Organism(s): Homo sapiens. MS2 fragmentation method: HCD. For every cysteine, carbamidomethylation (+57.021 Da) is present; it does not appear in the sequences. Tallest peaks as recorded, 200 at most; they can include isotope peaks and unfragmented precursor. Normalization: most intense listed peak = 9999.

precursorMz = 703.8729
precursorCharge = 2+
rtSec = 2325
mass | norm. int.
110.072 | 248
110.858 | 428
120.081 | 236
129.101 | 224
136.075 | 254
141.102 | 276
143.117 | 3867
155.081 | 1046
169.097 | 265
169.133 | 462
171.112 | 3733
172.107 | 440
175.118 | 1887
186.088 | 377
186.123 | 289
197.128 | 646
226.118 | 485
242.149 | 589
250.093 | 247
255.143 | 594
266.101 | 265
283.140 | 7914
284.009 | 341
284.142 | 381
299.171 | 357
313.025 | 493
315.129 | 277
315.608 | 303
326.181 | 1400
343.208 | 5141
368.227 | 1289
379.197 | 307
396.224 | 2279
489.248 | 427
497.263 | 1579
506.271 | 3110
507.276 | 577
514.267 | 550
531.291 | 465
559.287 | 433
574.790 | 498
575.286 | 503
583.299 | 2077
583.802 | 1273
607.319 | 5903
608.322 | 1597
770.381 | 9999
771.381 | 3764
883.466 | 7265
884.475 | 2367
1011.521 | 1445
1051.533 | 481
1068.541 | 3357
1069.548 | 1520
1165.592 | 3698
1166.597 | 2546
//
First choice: GLAPGQLYTYPAR
Certainty: 65%
Runners-up: GLAPGQIYTYPAR (30%)
Measured neutral mass: 1405.731 Da
Ion assignments, assuming the first:
175.118: y1
343.208: y3
506.271: y4
607.319: y5
770.381: y6
883.466: y7
1011.521: y8
1068.541: y9
1165.592: y10
583.299: y10++
171.112: b2
242.149: b3
396.224: b5
326.181: y3-NH3
489.248: y4-NH3
497.263: y8-H2O++
574.790: y10-NH3++
143.117: a2
368.227: a5
141.102: int. AP-CO
155.081: int. PG
169.097: int. AP
186.088: int. GQ
226.118: int. APG
283.140: int. PGQ
299.171: int. GQL
559.287: int. PGQLY
136.075: imm(Y)
284.142: int. PGQ 13C
507.276: y4 13C
583.802: y10++ 13C
608.322: y5 13C
771.381: y6 13C
884.475: y7 13C
1069.548: y9 13C
1166.597: y10 13C